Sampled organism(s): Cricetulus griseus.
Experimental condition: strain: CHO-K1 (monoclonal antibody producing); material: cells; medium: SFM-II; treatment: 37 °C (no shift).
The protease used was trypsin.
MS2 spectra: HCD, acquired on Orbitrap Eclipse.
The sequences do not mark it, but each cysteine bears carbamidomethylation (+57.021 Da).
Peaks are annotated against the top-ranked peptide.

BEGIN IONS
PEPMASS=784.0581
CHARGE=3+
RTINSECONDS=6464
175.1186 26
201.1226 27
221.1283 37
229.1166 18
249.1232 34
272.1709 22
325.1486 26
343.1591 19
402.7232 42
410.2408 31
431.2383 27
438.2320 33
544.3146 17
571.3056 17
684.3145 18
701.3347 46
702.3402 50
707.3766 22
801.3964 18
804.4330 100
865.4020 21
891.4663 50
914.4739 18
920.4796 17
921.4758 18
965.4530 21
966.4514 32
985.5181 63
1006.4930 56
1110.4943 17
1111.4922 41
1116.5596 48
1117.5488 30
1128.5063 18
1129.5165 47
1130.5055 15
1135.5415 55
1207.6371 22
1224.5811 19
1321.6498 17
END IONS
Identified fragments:
  175.1186 y1
  201.1226 a2
  229.1166 b2
  402.7232 y6(2+)
  431.2383 y3
  544.3146 y4
  707.3766 y5
  801.3964 b7
  804.4330 y6
  891.4663 y7
  914.4739 b8
  985.5181 b9
  1006.4930 y8
  1116.5596 b10
  1117.5488 y9-18
  1135.5415 y9
Peptide: DLSVKEELAMVEDSPYIQQR (very strong)
Calculated monoisotopic mass: 2349.1522 Da | Precursor error: +0.1 ppm | Share of listed intensity explained: 49% | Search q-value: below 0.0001 | Protein: DNA excision repair protein ERCC-6-like (Ercc6l, G3I0H1) | Species: Cricetulus griseus | Observed mass: 2349.152 Da